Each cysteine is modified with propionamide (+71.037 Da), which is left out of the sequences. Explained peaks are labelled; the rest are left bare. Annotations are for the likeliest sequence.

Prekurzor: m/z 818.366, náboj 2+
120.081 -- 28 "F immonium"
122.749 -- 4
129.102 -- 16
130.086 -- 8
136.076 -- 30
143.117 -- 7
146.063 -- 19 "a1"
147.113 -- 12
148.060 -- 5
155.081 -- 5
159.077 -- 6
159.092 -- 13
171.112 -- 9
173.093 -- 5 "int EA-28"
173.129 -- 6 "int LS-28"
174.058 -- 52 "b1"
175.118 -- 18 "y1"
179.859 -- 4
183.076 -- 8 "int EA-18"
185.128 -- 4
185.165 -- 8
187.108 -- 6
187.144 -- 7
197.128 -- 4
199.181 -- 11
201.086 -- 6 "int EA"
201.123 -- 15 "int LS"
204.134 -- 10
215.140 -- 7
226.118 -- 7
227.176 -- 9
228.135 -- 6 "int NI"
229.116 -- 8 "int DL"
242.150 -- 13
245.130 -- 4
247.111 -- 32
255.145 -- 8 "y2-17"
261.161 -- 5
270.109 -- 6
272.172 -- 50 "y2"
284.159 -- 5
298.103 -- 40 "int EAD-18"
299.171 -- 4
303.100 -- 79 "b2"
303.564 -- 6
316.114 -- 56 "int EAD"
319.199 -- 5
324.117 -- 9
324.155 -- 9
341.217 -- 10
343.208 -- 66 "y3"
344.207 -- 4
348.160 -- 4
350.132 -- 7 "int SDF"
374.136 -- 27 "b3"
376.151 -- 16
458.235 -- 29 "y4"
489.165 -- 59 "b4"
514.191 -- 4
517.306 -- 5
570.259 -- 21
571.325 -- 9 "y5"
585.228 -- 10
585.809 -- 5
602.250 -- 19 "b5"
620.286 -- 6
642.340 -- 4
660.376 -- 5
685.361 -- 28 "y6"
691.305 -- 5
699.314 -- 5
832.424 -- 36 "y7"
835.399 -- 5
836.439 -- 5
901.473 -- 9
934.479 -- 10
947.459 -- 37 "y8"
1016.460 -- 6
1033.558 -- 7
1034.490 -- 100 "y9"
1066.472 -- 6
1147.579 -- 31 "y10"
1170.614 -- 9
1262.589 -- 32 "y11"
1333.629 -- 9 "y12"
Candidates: {"[Acetyl]-MEADLSDFNIDAPR": "99%"}
Calculated mass: 1634.7246 Da | Bonds covered: 13 of 13 | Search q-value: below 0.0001 | Species: Bos taurus | Observed mass: 1634.717 Da | Order not fixed by the main ion series: none

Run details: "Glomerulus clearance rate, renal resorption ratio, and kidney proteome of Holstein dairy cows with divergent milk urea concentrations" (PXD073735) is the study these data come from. The sample was sourced from Bos taurus. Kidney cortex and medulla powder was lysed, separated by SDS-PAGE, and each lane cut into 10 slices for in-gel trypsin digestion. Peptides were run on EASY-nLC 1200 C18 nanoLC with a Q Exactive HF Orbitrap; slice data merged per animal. Recorded for this sample: strain: German Holstein; material: kidney cortex and medulla; medium: total mixed ration, 15% crude protein. The digestion used trypsin. Run on Q Exactive HF.